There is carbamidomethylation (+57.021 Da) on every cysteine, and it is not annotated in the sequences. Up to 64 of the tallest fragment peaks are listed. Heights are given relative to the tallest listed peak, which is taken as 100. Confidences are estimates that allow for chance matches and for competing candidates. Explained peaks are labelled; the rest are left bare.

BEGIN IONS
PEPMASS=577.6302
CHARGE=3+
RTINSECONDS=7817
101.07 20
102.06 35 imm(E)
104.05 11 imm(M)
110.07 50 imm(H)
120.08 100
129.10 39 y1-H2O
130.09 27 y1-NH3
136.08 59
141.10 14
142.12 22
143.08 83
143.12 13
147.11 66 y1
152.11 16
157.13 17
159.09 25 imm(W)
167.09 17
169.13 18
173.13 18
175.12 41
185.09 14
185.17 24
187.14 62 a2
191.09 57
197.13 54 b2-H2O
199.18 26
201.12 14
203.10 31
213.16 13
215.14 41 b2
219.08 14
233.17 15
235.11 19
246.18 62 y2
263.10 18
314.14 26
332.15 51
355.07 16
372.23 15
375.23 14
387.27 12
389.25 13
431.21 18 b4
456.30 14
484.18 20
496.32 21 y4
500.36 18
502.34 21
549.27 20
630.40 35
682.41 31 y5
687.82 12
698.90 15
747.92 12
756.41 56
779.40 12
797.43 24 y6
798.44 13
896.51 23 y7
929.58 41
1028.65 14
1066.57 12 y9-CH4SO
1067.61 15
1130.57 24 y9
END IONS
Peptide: LTESGLSM[Oxidation]VDWHLVK
How sure: 99%
Lower-ranked matches: none in contention
Elemental formula: C77H123N19O24S; Precursor mass error: -1.2 ppm; Matched intensity: 35%; Order taken from the database: L1-T2, E3-S4, G5-L6, S7-M8, H12-L13

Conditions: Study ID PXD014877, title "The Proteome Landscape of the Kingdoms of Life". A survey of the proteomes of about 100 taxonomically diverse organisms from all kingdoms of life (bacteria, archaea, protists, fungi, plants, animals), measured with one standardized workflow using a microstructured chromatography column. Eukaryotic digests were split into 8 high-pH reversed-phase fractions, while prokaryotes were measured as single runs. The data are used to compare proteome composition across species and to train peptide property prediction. Conditions of this sample: organism: Gallus gallus; fraction: high-pH fraction 7. The proteins underwent trypsin digestion. Acquired on Q Exactive with HCD.